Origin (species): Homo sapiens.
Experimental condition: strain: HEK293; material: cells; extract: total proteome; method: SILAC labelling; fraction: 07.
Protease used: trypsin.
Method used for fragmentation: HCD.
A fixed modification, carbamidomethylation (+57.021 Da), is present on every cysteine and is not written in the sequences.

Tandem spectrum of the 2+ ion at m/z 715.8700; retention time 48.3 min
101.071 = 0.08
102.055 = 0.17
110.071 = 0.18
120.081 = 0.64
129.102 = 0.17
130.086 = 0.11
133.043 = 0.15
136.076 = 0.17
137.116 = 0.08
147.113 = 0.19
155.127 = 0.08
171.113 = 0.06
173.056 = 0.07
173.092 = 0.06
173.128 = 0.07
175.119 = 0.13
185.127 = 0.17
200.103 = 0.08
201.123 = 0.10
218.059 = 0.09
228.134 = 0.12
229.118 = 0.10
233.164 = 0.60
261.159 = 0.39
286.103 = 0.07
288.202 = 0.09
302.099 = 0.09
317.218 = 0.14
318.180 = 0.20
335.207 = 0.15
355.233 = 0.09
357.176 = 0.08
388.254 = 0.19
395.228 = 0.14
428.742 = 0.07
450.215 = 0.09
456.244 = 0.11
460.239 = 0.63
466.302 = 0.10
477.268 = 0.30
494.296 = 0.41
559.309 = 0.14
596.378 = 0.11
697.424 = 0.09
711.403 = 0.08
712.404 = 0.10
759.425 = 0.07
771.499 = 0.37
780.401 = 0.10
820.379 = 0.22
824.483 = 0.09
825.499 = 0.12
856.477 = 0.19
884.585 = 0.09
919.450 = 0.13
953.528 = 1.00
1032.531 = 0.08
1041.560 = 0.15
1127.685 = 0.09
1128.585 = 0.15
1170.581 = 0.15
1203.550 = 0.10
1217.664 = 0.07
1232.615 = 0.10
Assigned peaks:
102.055	immonium E
120.081	immonium F
129.102	y1-H2O
130.086	y1-NH3
133.043	immonium C(cam)
147.113	y1
171.113	LG internal
173.128	SI-CO internal
201.123	SI internal
218.059	GC internal
233.164	a2
261.159	b2
318.180	b3
395.228	PPSI internal
428.742	y8++
460.239	y4
477.268	y9++
494.296	PPSIV internal
559.309	y5
759.425	y7
856.477	y8
953.528	y9
1170.581	y11
ID: FLGCPPSIVPSEK (confidence 0.99)
Modifications: only the fixed ones
Calculated mass: 1429.7275 Da
Matched intensity: 56%
Bonds covered: 8 of 12
From protein: Zinc finger BED domain-containing protein 4 (ZBED4, O75132)